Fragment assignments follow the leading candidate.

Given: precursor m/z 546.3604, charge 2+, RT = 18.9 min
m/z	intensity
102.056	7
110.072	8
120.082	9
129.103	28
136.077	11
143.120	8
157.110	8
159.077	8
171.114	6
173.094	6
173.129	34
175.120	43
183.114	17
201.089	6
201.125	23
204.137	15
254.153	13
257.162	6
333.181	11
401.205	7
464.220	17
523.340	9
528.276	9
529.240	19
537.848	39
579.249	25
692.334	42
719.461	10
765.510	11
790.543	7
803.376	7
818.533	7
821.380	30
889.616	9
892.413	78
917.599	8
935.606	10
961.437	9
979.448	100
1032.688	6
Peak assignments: y1 +R 175.120; y7 765.510; y9 +GI 935.606; b5 523.340; b7 +PV 719.461; b8 +V 818.533; b9 +V 917.599; y1-18 157.110; y2-17 257.162; precursor-17^2 537.848
Proposed peptide: RGIPVPVVVR
Match probability: 99%
Formula: C50H90N16O11 | Intensity explained: 21% | Bonds covered: 6 of 9 | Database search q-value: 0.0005 | Protein's organism: Acididesulfobacillus acetoxydans | Measured neutral mass: 1090.706 Da | Residues the ladder does not order: G2-I3, P4-V5, P6-V7
Looks chimeric with: ISAELDMEGK/2 at m/z 546.77, with b2 201.125; y2 204.137; y3 333.181; b4 401.205; y4 464.220; y5 579.249; y6 692.334; y7 821.380; y8 892.413; y9 979.448

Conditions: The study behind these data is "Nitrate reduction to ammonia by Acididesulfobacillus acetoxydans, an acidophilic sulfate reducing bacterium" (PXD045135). Organism of origin: Acididesulfobacillus acetoxydans. Sample conditions: strain: DSM 29876; material: cells; medium: anoxic basal medium with glycerol and yeast extract; time: mid-exponential phase; treatment: nitrate as electron acceptor (20 mM nitrate). The protein sample was treated with trypsin for digestion. For these measurements the instrument was Orbitrap Exploris 480 and fragmentation was done by HCD.